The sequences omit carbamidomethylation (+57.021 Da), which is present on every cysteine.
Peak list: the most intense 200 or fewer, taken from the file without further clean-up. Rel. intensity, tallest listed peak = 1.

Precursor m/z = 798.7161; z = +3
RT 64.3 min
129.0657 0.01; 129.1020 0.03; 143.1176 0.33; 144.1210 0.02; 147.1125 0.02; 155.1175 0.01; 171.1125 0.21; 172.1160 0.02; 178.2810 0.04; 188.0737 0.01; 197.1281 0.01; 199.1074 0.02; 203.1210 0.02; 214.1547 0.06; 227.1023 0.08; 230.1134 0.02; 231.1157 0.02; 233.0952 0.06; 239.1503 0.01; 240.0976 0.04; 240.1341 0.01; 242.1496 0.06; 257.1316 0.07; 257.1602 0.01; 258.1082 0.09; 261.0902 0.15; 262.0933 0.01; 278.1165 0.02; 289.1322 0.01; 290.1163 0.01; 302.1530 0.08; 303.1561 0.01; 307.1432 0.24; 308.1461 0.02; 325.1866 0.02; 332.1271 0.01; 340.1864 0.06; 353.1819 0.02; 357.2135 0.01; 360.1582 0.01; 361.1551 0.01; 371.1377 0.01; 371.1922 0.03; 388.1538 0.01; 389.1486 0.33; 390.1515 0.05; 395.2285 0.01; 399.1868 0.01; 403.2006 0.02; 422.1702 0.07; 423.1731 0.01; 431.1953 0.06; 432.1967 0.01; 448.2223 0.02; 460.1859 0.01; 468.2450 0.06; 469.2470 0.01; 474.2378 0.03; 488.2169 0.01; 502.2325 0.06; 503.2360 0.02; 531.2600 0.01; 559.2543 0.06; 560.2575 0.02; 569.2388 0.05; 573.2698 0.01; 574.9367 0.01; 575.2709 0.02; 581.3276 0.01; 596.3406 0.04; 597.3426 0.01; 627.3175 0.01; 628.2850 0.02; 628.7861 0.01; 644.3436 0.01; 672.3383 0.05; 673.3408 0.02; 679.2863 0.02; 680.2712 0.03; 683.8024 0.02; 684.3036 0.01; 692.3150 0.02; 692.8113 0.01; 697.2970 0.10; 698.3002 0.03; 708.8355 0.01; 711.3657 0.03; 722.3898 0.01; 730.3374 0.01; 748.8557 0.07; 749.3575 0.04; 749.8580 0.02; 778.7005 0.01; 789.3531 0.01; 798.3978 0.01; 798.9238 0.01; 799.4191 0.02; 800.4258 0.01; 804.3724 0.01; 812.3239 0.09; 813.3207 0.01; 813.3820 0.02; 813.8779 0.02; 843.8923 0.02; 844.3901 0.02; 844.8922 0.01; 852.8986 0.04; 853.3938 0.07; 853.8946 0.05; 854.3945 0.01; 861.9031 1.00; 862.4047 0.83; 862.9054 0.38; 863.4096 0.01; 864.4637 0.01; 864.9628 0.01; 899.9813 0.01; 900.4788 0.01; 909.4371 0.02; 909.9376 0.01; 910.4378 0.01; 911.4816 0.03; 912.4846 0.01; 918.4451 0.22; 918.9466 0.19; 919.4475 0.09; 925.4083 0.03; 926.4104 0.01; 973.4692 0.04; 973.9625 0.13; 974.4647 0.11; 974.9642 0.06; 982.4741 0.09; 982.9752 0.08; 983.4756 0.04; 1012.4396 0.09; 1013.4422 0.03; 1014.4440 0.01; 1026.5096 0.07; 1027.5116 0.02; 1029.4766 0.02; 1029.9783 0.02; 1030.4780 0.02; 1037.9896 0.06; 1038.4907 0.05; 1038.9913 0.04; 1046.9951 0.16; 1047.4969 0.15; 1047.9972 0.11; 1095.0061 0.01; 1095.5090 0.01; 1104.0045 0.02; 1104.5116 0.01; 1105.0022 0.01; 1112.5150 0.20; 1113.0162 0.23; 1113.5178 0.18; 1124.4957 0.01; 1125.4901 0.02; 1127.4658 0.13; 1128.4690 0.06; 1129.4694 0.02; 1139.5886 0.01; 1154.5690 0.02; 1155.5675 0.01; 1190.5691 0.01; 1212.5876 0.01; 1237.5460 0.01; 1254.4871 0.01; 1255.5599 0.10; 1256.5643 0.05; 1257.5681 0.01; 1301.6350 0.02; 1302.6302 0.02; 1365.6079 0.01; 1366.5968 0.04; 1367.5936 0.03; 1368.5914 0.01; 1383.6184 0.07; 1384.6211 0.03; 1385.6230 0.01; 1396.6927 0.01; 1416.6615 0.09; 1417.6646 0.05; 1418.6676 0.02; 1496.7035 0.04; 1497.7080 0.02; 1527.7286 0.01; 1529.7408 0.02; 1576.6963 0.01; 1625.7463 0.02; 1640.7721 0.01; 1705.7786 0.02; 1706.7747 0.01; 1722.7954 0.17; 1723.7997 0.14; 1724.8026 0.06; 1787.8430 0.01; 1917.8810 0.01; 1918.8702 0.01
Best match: AVMEQIPEIQKDSLDQFDCK [0.99]
Mods: only the fixed ones
Calculated monoisotopic mass: 2393.1243 Da
Mass error: +0.9 ppm
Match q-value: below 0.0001
Protein match: Exportin-5 (XPO5, Q9HAV4)
Protein positions: 1113-1132
Protein's organism: Homo sapiens
Observed mass: 2393.126 Da
Peak assignments: 129.1020: y1-H2O, 143.1176: a2, 144.1210: a2+i, 147.1125: y1, 171.1125: b2, 172.1160: b2+i, 199.1074: internal PE-CO, 203.1210: internal VM-CO, 214.1547: internal QI-CO, 227.1023: internal PE, 230.1134: internal EQ-CO, 231.1157: internal VM, 233.0952: internal ME-CO, 240.0976: internal EQ-H2O, 242.1496: internal QI, 257.1602: internal QK, 258.1082: internal EQ, 261.0902: internal ME, 262.0933: internal ME+i, 289.1322: y2-H2O, 290.1163: y2-NH3, 302.1530: b3, 303.1561: b3+i, 307.1432: y2, 308.1461: y2+i, 340.1864: internal IPE, 353.1819: internal EQI-H2O, 360.1582: internal VME, 371.1377: internal MEQ-H2O, 371.1922: internal EQI, 389.1486: internal MEQ, 390.1515: internal MEQ+i, 403.2006: a4, 422.1702: y3, 423.1731: y3+i, 431.1953: b4, 432.1967: b4+i, 468.2450: internal EQIP, 469.2470: internal EQIP+i, 488.2169: internal VMEQ, 502.2325: internal MEQI, 503.2360: internal MEQI+i, 531.2600: a5, 559.2543: b5, 560.2575: b5+i, 569.2388: y4, 596.3406: internal PEIQK, 597.3426: internal PEIQK+i, 628.2850: y10^2, 628.7861: y10^2+i, 644.3436: a6, 672.3383: b6, 673.3408: b6+i, 679.2863: y5-H2O, 680.2712: y5-NH3, 683.8024: y11-NH3^2, 684.3036: y11-NH3^2+i, 692.3150: y11^2, 692.8113: y11^2+i, 697.2970: y5, 698.3002: y5+i, 711.3657: internal PEIQKD, 748.8557: y12^2, 749.3575: y12^2+i, 749.8580: y12^2+2i, 804.3724: y13-H2O^2, 812.3239: y6, 813.3207: y6+i, 813.3820: y13^2, 813.8779: y13^2+i, 852.8986: y14-H2O^2, 853.3938: y14-NH3^2, 853.8946: y14-NH3^2+i, 854.3945: y14-NH3^2+2i, 861.9031: y14^2, 862.4047: y14^2+i, 862.9054: y14^2+2i, 863.4096: y14^2+3i, 909.4371: y15-H2O^2, 909.9376: y15-H2O^2+i, 910.4378: y15-H2O^2+2i, 918.4451: y15^2, 918.9466: y15^2+i, 919.4475: y15^2+2i, 925.4083: y7, 926.4104: y7+i, 973.4692: y16-H2O^2, 973.9625: y16-NH3^2, 974.4647: y16-NH3^2+i, 974.9642: y16-NH3^2+2i, 982.4741: y16^2, 982.9752: y16^2+i, 983.4756: y16^2+2i, 1012.4396: y8, 1013.4422: y8+i, 1014.4440: y8+2i, 1037.9896: y17-H2O^2, 1038.4907: y17-H2O^2+i, 1038.9913: y17-H2O^2+2i, 1046.9951: y17^2, 1047.4969: y17^2+i, 1047.9972: y17^2+2i, 1104.0045: y18-NH3^2, 1104.5116: y18-NH3^2+i, 1112.5150: y18^2, 1113.0162: y18^2+i, 1113.5178: y18^2+2i, 1127.4658: y9, 1128.4690: y9+i, 1129.4694: y9+2i, 1237.5460: y10-H2O, 1255.5599: y10, 1256.5643: y10+i, 1257.5681: y10+2i, 1365.6079: y11-H2O, 1366.5968: y11-NH3, 1367.5936: y11-NH3+i, 1368.5914: y11-NH3+2i, 1383.6184: y11, 1384.6211: y11+i, 1385.6230: y11+2i, 1496.7035: y12, 1497.7080: y12+i, 1625.7463: y13, 1705.7786: y14-NH3, 1706.7747: y14-NH3+i, 1722.7954: y14, 1723.7997: y14+i, 1724.8026: y14+2i

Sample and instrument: Species of origin: Homo sapiens. Sample conditions: strain: U2OS; material: cells; genotype: overexpression of TMEM55B-GFP; extract: GFP immunoprecipitation, gel bands. Proteins were subjected to digestion with trypsin. Peptides were fragmented with HCD and the spectra were recorded on Orbitrap Fusion Lumos.